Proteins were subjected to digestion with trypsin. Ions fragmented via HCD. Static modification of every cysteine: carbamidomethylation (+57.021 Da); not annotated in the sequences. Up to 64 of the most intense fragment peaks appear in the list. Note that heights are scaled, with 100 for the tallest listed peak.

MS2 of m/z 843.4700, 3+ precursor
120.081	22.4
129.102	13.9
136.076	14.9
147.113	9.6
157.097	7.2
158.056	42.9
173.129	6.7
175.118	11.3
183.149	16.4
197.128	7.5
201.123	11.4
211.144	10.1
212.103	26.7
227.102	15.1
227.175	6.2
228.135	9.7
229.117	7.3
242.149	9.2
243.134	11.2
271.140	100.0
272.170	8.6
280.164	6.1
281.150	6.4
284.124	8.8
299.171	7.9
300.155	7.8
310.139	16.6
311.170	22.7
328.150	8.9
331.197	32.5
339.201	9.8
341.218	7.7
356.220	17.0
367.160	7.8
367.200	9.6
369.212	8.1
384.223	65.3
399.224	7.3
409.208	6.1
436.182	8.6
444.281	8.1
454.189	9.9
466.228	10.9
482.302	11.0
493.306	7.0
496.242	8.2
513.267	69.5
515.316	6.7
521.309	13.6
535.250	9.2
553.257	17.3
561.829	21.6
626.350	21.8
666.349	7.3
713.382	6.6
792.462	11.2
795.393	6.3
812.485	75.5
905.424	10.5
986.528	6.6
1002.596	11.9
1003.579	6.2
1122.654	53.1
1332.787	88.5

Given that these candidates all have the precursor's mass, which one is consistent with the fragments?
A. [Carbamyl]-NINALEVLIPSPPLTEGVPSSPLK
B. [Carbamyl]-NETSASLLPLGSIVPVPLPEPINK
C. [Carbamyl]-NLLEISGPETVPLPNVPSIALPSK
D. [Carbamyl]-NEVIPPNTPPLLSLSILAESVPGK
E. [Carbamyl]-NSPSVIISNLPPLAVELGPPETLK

Selected: C, [Carbamyl]-NLLEISGPETVPLPNVPSIALPSK.

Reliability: very strong, 99%
Peak identities: 129.102 (y1-H2O), 147.113 (y1), 157.097 (y3-H2O 2+), 158.056 (b1), 173.129 (internal IS-CO), 183.149 (internal PL-CO), 197.128 (internal VP), 201.123 (internal IS), 211.144 (internal PL), 212.103 (internal PN), 227.102 (internal PE), 227.175 (internal LL), 243.134 (internal LE), 271.140 (b2), 284.124 (internal GPE), 310.139 (internal PET-H2O), 311.170 (internal PNV), 328.150 (internal PET), 331.197 (y3), 356.220 (internal LLE), 367.200 (b3-NH3), 369.212 (internal PSIA), 384.223 (b3), 444.281 (y4), 496.242 (b4-NH3), 513.267 (b4), 515.316 (y5), 521.309 (internal PLPNV), 561.829 (y11 2+), 626.350 (b5), 713.382 (b6), 812.485 (y8), 1122.654 (y11), 1332.787 (y13)